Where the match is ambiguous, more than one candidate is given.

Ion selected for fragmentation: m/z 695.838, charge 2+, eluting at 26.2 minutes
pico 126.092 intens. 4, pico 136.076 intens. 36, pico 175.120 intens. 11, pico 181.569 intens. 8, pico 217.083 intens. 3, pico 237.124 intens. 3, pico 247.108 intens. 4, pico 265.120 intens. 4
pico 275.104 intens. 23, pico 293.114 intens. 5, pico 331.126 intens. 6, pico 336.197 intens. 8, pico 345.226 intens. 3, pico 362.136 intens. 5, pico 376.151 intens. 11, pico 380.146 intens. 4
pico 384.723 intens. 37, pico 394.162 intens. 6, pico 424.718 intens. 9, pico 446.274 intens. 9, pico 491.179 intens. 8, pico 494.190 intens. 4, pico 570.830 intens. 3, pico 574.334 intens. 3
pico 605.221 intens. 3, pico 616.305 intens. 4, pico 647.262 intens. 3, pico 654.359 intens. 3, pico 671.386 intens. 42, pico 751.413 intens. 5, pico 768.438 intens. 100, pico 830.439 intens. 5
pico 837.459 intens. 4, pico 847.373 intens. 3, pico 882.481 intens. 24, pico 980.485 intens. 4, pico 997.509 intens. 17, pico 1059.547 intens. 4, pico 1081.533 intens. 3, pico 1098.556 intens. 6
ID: [Acetyl]-SYTDNPPQTK[Acetyl]R
Certainty: very strong
Modified residues: acetylation on the N-terminus and acetylation on K10; Monoisotopic mass: 1389.6525 Da; Bonds covered: 9 of 10; Protein match: mRNA-capping enzyme subunit beta (CET1, O13297); Position in protein: 2-12; Precursor neutral mass: 1389.661 Da; Order taken from the database: S1-Y2
Peak labels:
pico 126.092 intens. 4 imm(K(ac)-NH3), pico 136.076 intens. 36 imm(Y), pico 175.120 intens. 11 y1, pico 181.569 intens. 8 unassigned, pico 217.083 intens. 3 internal-TD, pico 237.124 intens. 3 unassigned, pico 247.108 intens. 4 unassigned, pico 265.120 intens. 4 a2
pico 275.104 intens. 23 b2-H2O, pico 293.114 intens. 5 b2, pico 331.126 intens. 6 internal-TDN, pico 336.197 intens. 8 y5++, pico 345.226 intens. 3 y2, pico 362.136 intens. 5 internal-YTD-H2O, pico 376.151 intens. 11 b3-H2O, pico 380.146 intens. 4 internal-YTD
pico 384.723 intens. 37 y6++, pico 394.162 intens. 6 b3, pico 424.718 intens. 9 unassigned, pico 446.274 intens. 9 y3, pico 491.179 intens. 8 b4-H2O, pico 494.190 intens. 4 internal-YTDN, pico 570.830 intens. 3 unassigned, pico 574.334 intens. 3 y4
pico 605.221 intens. 3 b5-H2O, pico 616.305 intens. 4 unassigned, pico 647.262 intens. 3 unassigned, pico 654.359 intens. 3 y5-NH3, pico 671.386 intens. 42 y5, pico 751.413 intens. 5 y6-NH3, pico 768.438 intens. 100 y6, pico 830.439 intens. 5 unassigned
pico 837.459 intens. 4 unassigned, pico 847.373 intens. 3 unassigned, pico 882.481 intens. 24 y7, pico 980.485 intens. 4 y8-NH3, pico 997.509 intens. 17 y8, pico 1059.547 intens. 4 unassigned, pico 1081.533 intens. 3 y9-NH3, pico 1098.556 intens. 6 y9

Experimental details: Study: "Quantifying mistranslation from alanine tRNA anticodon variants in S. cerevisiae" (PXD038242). The sample material stems from Saccharomyces cerevisiae. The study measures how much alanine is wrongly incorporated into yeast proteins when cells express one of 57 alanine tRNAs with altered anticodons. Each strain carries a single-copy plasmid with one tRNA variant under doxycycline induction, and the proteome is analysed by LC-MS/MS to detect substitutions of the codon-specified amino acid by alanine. Experimental condition: material: cells; medium: medium lacking leucine and uracil. enzyme=trypsin. Which instrument and fragmentation? Orbitrap Eclipse and HCD.